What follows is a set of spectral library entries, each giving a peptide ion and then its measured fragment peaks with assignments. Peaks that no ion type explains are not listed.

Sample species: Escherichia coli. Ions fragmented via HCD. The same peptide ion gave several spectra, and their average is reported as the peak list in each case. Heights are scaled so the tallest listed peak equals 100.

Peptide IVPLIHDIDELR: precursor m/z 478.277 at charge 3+
102.055 1 imm E
110.072 26 imm H
158.092 3 y(1)-NH3+
175.119 16 y(1)+
183.149 47 PL-CO internal
185.165 100 a(2)+
197.128 2 VP internal
211.144 65 PL internal
213.160 25 b(2)+
223.155 5 IH-CO internal
251.150 10 IH internal
253.093 8 HD internal
271.176 2 y(2)-NH3+
288.203 30 y(2)+
324.228 8 PLI internal
364.234 3 LIH internal
407.559 22 y(10)+++
417.245 19 y(3)+
440.219 2 y(7)-H2O++
449.225 66 y(7)++
461.288 6 PLIH internal
481.204 4 HDID internal
505.767 28 y(8)++
532.273 22 y(4)+
562.309 16 y(9)++
576.314 11 PLIHD internal
601.830 2 y(10)-H2O++
610.835 53 y(10)++
645.356 27 y(5)+
660.368 2 y(11)++
689.397 2 PLIHDI internal
760.383 53 y(6)+
880.416 2 y(7)-NH3+
897.442 66 y(7)+
1010.526 26 y(8)+
1123.610 6 y(9)+
Probability: 99%

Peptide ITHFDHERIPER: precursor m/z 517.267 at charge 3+
110.072 75 imm H
112.087 4 imm R-NH3
120.081 8 imm F
175.119 44 y(1)+
187.144 21 a(2)+
197.128 5 b(2)-H2O+
215.139 8 b(2)+
221.103 5 TH-H2O internal
239.114 20 TH internal
257.140 7 HF-CO internal
285.134 8 HF internal
334.187 6 b(3)-H2O+
335.703 7 y(5)++
352.198 5 b(3)+
401.212 10 y(3)+
445.890 88 y(10)+++
460.240 8 y(7)-NH3++
468.754 77 y(7)++
479.572 37 y(11)+++
501.209 5 THFD internal
514.299 6 y(4)+
526.267 21 y(8)++
590.796 7 y(9)-H2O++
591.292 10 y(9)-NH3++
599.802 100 y(9)++
659.326 9 y(10)-H2O++
659.823 13 y(10)-NH3++
668.331 58 y(10)++
709.850 5 y(11)-H2O++
710.346 7 y(11)-NH3++
718.855 31 y(11)++
Probability: 99%